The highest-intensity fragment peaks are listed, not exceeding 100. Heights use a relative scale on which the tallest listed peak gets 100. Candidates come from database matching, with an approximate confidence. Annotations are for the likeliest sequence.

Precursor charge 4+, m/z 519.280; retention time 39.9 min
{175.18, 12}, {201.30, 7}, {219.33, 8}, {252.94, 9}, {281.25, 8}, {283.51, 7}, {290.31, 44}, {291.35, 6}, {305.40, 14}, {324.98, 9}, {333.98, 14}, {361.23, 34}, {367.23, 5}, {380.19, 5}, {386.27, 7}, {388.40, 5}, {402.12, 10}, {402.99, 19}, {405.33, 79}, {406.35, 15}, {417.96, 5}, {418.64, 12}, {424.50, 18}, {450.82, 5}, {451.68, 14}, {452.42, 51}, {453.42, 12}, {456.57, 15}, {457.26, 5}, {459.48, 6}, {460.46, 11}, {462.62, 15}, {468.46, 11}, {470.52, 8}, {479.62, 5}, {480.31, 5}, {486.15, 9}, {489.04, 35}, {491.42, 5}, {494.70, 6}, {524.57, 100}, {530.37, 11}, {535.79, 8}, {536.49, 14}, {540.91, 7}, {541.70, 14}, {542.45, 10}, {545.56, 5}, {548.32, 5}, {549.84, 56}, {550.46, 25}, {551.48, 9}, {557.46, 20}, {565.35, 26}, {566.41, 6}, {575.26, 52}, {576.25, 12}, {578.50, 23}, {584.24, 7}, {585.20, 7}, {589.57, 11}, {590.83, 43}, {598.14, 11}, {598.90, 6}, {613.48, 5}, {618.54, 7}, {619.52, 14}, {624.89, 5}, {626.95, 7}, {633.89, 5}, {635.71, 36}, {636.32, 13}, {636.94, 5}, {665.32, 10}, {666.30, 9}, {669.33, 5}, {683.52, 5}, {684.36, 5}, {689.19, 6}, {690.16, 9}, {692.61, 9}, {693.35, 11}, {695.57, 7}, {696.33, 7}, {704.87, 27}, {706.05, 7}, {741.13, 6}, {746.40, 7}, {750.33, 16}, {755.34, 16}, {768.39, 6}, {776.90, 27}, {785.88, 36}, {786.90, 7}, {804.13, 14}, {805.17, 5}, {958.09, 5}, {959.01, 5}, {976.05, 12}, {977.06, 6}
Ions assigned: 175.18 [y_1] | 290.31 [y_2] | 405.33 [y_3] | 252.94 [y_4++] | 575.26 [y_5] | 402.99 [y_7++] | 460.46 [y_8++] | 489.04 [y_9++] | 704.87 [y_10++] | 452.42 [b_1] | 565.35 [b_2] | 549.84 [b_4++] | 578.50 [b_5++] | 635.71 [b_6++] | 785.88 [b_9++] | 424.50 [a_1] | 406.35 [y_3 isotope] | 453.42 [b_1 isotope] | 566.41 [b_2 isotope] | 576.25 [y_5 isotope]
Candidate: (itraq8)-FLTK(itraq8)GDN(deam)NAVDDR
Confidence: tentative
Alternatives: (itraq8)-FLTK(itraq8)GDNN(deam)AVDDR - tentative
These differ only in where the modification sits.
Measured neutral mass: 2073.091 Da

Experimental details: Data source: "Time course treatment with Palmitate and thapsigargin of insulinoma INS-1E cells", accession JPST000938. The analysed material came from Rattus rattus. Sample conditions: material: INS-1E insulinoma cells; strain: INS-1E. Digested with trypsin. MS/MS on LTQ Orbitrap Velos, fragmentation by CID. Fragment masses are of low resolution, good to about 0.5 m/z.